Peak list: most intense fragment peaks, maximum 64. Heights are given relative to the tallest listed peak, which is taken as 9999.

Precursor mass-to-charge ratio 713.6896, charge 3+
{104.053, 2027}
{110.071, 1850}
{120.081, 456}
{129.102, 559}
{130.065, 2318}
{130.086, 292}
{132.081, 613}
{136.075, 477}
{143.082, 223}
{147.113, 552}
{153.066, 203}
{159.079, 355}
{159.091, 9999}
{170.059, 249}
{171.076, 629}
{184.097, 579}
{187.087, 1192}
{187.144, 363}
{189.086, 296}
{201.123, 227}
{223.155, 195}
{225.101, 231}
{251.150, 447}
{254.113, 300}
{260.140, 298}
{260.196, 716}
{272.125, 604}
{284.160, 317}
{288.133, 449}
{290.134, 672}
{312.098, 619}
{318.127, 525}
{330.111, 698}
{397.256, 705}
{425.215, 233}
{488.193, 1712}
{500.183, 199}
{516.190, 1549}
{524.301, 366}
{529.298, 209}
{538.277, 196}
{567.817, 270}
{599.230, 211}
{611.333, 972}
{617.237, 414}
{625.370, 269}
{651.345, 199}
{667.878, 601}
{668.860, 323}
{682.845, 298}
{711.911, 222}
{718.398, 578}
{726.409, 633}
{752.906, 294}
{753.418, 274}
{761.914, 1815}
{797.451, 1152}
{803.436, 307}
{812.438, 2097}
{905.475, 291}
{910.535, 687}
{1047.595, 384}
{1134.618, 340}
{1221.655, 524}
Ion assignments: y1 +K 147.11, y2 +L 260.20, y3 +H 397.26, y4 +K(succ) 625.37, y5 +T 726.41, y6 +A 797.45, y7 +L 910.54, y8 +H 1047.60, y8++ 524.30, y9 +S 1134.62, y9++ 567.82, y10 +S 1221.66, y10++ 611.33, y11++ +I 667.88, y12++ +T 718.40, y13++ +S 761.91, y14++ +T 812.44, y15++ +W 905.48, b3 +(pyro)-QSM 330.11, b4 +W 516.19, b5 +T 617.24, y1-H2O 129.10, y1-NH3 130.09, y13-H2O++ 752.91, y14-H2O++ 803.44, b3-H2O 312.10, b5-H2O 599.23, a2 171.08, a4 488.19, internal TS 189.09, internal IS 201.12, internal HL-CO 223.16, internal HL 251.15, internal WT-CO 260.14, internal TST-H2O 272.13, internal WT 288.13, internal TST 290.13, internal MW 318.13, internal ISSH 425.22, immonium M 104.05, immonium H 110.07, immonium W 159.09
Best hit: (pyro)-QSMWTSTISSHLATK(succ)HLK, probability 99%
Mods: cyclisation to pyroglutamate on the N-terminus and succinylation on K15
Formula: C94H147N25O30S
Error: +0.2 ppm
Intensity explained: 80%
Bond coverage: 15 of 17
Protein's organism: Mus musculus

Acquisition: Sample organism: Mus musculus. The sample: strain: C57BL/6; material: brain tissue; treatment: sham (saline injection); time: 3 days after surgery; extract: succinyllysine-enriched peptides. The peptides come from proteins digested with trypsin. Instrument: Q Exactive HF; fragmentation: HCD.